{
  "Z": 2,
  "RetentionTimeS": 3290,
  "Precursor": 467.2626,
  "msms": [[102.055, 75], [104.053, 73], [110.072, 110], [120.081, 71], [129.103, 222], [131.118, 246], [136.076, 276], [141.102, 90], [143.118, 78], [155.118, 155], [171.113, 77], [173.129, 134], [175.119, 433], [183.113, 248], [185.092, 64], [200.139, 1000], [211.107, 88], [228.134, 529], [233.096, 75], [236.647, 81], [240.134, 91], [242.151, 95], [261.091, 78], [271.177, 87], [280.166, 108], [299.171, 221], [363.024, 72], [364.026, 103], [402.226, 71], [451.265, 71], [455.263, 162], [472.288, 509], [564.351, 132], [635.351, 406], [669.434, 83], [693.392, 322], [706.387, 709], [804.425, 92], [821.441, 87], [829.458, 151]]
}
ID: NLAYPSLR 98%
PTMs: none; Cleavages seen: 4 of 7; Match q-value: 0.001; Observed mass: 932.511 Da; Stretches of unproven order: N1-L2, P5-L7
Ion assignments: [(175.119, "y1"), (472.288, "y4"), (236.647, "y4++"), (635.351, "y5"), (706.387, "y6"), (228.134, "b2"), (299.171, "b3"), (455.263, "y4-NH3"), (211.107, "b2-NH3"), (200.139, "a2"), (271.177, "a3"), (185.092, "int. PS"), (136.076, "Imm-Y")]

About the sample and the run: Sampled organism(s): Chlamydomonas reinhardtii. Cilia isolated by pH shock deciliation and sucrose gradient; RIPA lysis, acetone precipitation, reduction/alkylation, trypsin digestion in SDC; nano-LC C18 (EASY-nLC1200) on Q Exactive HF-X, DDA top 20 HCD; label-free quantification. Experimental condition: strain: 21gr (CC-1690, mt+); genotype: wild type; material: cilia. enzyme=trypsin. Acquired with HCD fragmentation.